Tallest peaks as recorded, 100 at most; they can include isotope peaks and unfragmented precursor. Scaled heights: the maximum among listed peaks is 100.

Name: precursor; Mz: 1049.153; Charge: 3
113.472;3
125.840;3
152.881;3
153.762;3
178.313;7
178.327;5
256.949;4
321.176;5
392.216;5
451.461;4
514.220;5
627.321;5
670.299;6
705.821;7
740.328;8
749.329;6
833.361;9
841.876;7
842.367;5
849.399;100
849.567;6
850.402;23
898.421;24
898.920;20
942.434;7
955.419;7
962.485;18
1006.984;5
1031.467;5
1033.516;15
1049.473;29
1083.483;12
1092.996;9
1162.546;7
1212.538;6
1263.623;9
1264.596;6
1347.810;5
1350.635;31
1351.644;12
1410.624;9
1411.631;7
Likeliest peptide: STSTHPTDGAQQQASANISTEALPSASDASSK (good)
Elemental formula: C126H205N39O55
Bonds covered: 15 of 31
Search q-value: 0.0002
Observed mass: 3144.437 Da
Order taken from the database: S1-H5, P6-A10, A16-N17, P24-D28, S30-K32
Matched peaks: 849.40 y9, 1350.64 y14, 898.42 b18²⁺, 850.40 y9+i, 898.92 b18²⁺+i, 962.49 y10, 1033.52 y11, 1083.48 b11, 1351.64 y14+i, 1410.62 b14, 1263.62 y13, 833.36 b17-NH3²⁺, 740.33 b15-H2O²⁺, 705.82 b14²⁺, 1162.55 y12, 1411.63 b14+i, 841.88 b17²⁺, 955.42 b10, 670.30 b13²⁺, 749.33 b15²⁺, 514.22 b5, 392.22 y4, 321.18 y3

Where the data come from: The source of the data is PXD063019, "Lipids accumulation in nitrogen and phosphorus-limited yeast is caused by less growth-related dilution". Species listed for the study: Yarrowia lipolytica and Rhodotorula toruloides. Sample conditions: strain: IFO0880; material: cells; method: label-free data-dependent acquisition, Orbitrap Fusion Lumos. Digestion protease: trypsin. Fragmentation was done with HCD.